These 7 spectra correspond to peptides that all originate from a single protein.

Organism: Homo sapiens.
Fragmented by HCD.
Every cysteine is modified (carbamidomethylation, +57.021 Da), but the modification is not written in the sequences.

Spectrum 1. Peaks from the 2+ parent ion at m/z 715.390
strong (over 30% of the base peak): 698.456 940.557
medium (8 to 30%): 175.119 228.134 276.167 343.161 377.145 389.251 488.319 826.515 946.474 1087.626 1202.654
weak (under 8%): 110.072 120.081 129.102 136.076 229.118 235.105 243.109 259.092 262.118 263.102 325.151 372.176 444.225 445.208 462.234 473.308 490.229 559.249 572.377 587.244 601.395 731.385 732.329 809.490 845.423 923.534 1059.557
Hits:
  GGIDFNQPLVITR 99%
Annotated peaks: 120.081: imm(F), 175.119: y1, 228.134: b3, 229.118: ID internal, 243.109: NQ internal, 262.118: FN internal, 263.102: DF internal, 276.167: y2, 325.151: b4-H2O, 343.161: b4, 377.145: DFN internal, 389.251: y3, 462.234: a5, 488.319: y4, 490.229: b5, 587.244: b6-NH3, 698.456: y6, 732.329: b7, 809.490: y7-NH3, 826.515: y7, 923.534: y8-NH3, 940.557: y8, 1087.626: y9, 1202.654: y10

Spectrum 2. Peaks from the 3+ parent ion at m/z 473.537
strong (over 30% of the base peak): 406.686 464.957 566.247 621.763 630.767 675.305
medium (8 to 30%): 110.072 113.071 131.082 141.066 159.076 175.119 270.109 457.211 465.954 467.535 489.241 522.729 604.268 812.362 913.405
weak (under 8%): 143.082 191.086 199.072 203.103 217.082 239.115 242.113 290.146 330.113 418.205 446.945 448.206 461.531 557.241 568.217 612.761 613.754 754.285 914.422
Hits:
  GTESMTHADAQDR 99%
Annotated peaks: 110.072: imm(H), 131.082: a2, 141.066: b2-H2O, 159.076: b2, 175.119: y1, 199.072: ES-H2O internal, 217.082: ES internal, 239.115: TH internal, 270.109: b3-H2O, 290.146: y2, 406.686: y7++, 418.205: y3, 448.206: y8-H2O++, 457.211: y8++, 467.535: precursor-H2O+++, 489.241: y4, 522.729: y9++, 557.241: y10-H2O++, 566.247: y10++, 604.268: y5, 621.763: y11-H2O++, 630.767: y11++, 675.305: y6, 812.362: y7, 913.405: y8

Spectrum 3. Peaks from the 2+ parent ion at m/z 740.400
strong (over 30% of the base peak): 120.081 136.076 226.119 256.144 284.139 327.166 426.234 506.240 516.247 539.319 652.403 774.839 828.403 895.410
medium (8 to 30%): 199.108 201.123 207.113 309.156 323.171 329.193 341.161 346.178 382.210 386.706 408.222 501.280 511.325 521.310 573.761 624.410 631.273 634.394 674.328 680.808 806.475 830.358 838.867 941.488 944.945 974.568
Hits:
  PQTVILPGPAPWGF 99%
Annotated peaks: 120.081: imm(F), 201.123: TV internal, 226.119: b2, 256.144: PW-CO internal, 284.139: PW internal, 309.156: b3-H2O, 323.171: PGPA internal, 327.166: b3, 341.161: PWG internal, 408.222: b4-H2O, 426.234: b4, 506.240: y4, 511.325: a5, 521.310: b5-H2O, 539.319: b5, 624.410: a6, 634.394: b6-H2O, 652.403: b6, 674.328: y6, 806.475: b8, 828.403: y8, 941.488: y9, 974.568: b10

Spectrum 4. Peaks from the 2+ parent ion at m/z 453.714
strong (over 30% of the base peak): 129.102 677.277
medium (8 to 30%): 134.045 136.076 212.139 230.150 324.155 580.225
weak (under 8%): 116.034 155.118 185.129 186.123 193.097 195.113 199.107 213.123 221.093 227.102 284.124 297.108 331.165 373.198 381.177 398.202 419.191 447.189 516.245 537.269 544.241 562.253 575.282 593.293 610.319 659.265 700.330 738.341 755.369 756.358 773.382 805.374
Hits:
  TKPPEGYD 99%
Annotated peaks: 116.034: y1-H2O, 134.045: y1, 136.076: imm(Y), 193.097: GY-CO internal, 195.113: PP internal, 199.107: PE-CO internal, 212.139: b2-H2O, 213.123: b2-NH3, 221.093: GY internal, 227.102: PE internal, 230.150: b2, 284.124: PEG internal, 297.108: y2, 324.155: PPE internal, 381.177: PPEG internal, 447.189: PEGY internal, 544.241: PPEGY internal, 580.225: y5, 593.293: b6-NH3, 610.319: b6, 659.265: y6-H2O, 677.277: y6, 755.369: b7-H2O, 756.358: b7-NH3, 773.382: b7, 805.374: y7

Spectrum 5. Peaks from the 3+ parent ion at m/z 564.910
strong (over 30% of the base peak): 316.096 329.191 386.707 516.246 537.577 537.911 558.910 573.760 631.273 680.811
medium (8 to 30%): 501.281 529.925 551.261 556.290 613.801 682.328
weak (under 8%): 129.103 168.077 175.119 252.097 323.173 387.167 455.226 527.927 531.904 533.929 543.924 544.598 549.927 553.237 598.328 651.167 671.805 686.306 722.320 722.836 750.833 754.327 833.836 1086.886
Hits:
  QGM[+15.9949]VDDGSDDRPAGTR 99%
Annotated peaks: 168.077: b2-H2O, 175.119: y1, 316.096: b3-NH3, 329.191: y6++, 386.707: y7++, 501.281: y5, 516.246: y10++, 558.910: precursor-H2O+++, 573.760: y11++, 631.273: y12++, 671.805: y13-H2O++, 680.811: y13++, 754.327: y14++

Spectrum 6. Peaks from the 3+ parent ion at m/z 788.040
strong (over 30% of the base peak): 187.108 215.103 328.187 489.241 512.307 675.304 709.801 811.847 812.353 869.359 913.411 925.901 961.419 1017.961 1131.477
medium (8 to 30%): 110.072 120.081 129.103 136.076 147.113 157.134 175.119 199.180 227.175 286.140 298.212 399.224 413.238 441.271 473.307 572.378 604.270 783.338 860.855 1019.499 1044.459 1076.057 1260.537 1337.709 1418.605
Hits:
  DVILAIDGFGTESMTHADAQDR 99%
Annotated peaks: 110.072: imm(H), 120.081: imm(F), 175.119: y1, 187.108: a2, 199.180: IL-CO internal, 215.103: b2, 227.175: IL internal, 286.140: IDG internal, 298.212: ILA internal, 328.187: b3, 413.238: LAID internal, 441.271: b4, 489.241: y4, 512.307: b5, 604.270: y5, 675.304: y6, 709.801: y13++, 783.338: y14++, 811.847: y15++, 812.353: y15++ M+1, 860.855: y16-NH3++, 869.359: y16++, 913.411: y8, 925.901: y17++, 961.419: y18++, 1017.961: y19++, 1044.459: y9, 1131.477: y10, 1260.537: y11, 1418.605: y13

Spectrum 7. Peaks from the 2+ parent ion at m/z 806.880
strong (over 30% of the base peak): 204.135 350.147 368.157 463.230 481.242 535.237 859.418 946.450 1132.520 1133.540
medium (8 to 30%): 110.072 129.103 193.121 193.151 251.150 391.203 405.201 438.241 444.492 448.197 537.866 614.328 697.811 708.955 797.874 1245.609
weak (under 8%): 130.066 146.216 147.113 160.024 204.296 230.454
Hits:
  ETHLWSPQVSEDGK 99%
Annotated peaks: 110.072: imm(H), 129.103: y1-H2O, 147.113: y1, 204.135: y2, 251.150: HL internal, 350.147: b3-H2O, 368.157: b3, 463.230: b4-H2O, 481.242: b4, 535.237: y5, 797.874: precursor-H2O++, 859.418: y8, 946.450: y9, 1132.520: y10, 1245.609: y11

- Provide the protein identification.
  PDZ and LIM domain protein 3 (PDLIM3, Q53GG5).

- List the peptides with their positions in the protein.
  PQTVILPGPAPWGF (2-15), GGIDFNQPLVITR (19-31), DVILAIDGFGTESMTHADAQDR (47-68), GTESMTHADAQDR (56-68), ETHLWSPQVSEDGK (84-97), QGMVDDGSDDRPAGTR (257-272), TKPPEGYD (349-356).

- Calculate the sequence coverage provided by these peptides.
  24%, that is 87 of 364 residues.